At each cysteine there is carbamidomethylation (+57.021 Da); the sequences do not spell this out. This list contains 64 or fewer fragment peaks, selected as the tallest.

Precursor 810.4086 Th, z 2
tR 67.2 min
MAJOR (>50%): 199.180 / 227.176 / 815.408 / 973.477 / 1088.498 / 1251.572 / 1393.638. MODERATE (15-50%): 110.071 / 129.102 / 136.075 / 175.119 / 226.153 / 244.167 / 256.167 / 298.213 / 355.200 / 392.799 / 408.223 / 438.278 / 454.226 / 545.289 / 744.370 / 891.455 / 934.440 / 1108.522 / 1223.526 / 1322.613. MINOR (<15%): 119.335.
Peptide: LLAAYDSAAGWQEPK, probability 0.99
Modified residues: none; Elemental formula: C74H110N18O23; Precursor error: +2.2 ppm; Cleavages seen: 8 of 14; From protein: ATPTG10-like domain-containing protein (TGME49_214930, A0A125YMA8); Protein positions: 28-42; Precursor neutral mass: 1618.803 Da; Order taken from the database: S7-A8, G10-E13, P14-K15
Assigned peaks: 227.176 (b_2); 199.180 (a_2); 1393.638 (y_13); 1251.572 (y_11); 1088.498 (y_10); 815.408 (y_7); 973.477 (y_9); 298.213 (b_3); 1322.613 (y_12); 136.075 (immonium Y); 744.370 (y_6); 244.167 (y_2); 129.102 (y_1-H2O); 355.200 (y_3-H2O); 256.167 (int. LAA)

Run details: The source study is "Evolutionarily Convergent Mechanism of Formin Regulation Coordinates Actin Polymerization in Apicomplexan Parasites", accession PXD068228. Origin (species): Toxoplasma gondii ME49. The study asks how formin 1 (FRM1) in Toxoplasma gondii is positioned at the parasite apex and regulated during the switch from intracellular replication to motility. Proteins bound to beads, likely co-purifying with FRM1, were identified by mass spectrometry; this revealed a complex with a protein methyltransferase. Conditions of this sample: strain: ME49; extract: in-gel tryptic digest. Peptides were produced with trypsin as the protease. Instrument: Orbitrap Eclipse.